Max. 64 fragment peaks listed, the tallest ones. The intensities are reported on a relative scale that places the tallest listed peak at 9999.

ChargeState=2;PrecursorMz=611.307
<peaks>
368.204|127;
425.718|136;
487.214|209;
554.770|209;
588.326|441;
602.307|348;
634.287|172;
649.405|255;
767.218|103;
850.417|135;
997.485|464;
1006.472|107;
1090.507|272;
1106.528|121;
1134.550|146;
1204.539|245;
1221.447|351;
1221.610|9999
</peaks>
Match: (-17.03)-QLFDFYHRI
Match confidence: confident, 99%
Modified residues: cyclisation to pyroglutamate on the N-terminus
Elemental formula: C60H80N14O14
Theoretical neutral mass: 1220.5978 Da
Bonds covered: 5 of 8
Protein match: Galectin-related protein (LGALSL, Q3ZCW2)
Measured neutral mass: 1220.599 Da
Ions assigned: 1221.61 (precursor), 997.49 (y7), 588.33 (y4), 602.31 (precursor-H2O^2+), 1090.51 (b8), 487.21 (b4), 634.29 (b5), 425.72 (y6^2+), 850.42 (y6), 368.20 (y5^2+)

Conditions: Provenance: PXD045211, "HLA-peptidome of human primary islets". The sample was sourced from Homo sapiens. Conditions of this sample: material: pancreatic islets; clinical group: non-diabetic donor; treatment: none (untreated); extract: HLA class I-bound peptides (W6/32 immunoprecipitation). No enzymatic digestion preceded the measurement of these peptides. Acquired on timsTOF SCP.